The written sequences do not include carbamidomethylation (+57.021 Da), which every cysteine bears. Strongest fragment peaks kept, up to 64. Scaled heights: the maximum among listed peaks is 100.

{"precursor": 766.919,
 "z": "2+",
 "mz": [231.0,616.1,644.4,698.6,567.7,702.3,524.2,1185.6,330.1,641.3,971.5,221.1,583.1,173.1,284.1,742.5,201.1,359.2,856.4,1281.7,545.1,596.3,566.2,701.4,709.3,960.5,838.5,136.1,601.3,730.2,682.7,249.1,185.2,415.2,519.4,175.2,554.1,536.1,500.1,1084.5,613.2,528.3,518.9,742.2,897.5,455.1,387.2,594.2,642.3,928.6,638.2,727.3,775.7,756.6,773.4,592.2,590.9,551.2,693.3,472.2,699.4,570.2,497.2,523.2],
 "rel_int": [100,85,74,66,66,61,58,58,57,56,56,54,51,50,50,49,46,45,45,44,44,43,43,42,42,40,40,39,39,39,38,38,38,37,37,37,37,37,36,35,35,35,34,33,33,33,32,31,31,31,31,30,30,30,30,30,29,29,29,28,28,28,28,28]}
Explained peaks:
359.2  y3 +IVK
742.5  y7
856.4  y8 +N
971.5  y9 +D
1084.5  y10 +L
1185.6  y11 +T
693.3  y13++ +TV
249.1  b2 +FT
231.0  b2-H2O
330.1  b3-H2O
773.4  b7-H2O
221.1  a2
Match: FTVTLDNPTNAIVK, probability 0.99
Modifications: none | Formula: C69H113N17O22 | Share of listed intensity explained: 22% | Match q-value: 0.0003 | Protein: Na-Ca exchanger/integrin-beta4 (Tery_1773, Q114P1) | Measured neutral mass: 1531.823 Da

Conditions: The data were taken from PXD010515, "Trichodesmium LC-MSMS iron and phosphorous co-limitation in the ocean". The biological source of the sample is Trichodesmium erythraeum IMS101. Conditions of this sample: strain: IMS101. The enzyme used for digestion was trypsin. Data acquired on Orbitrap Fusion. MS2 resolution: low (0.5 m/z tolerance).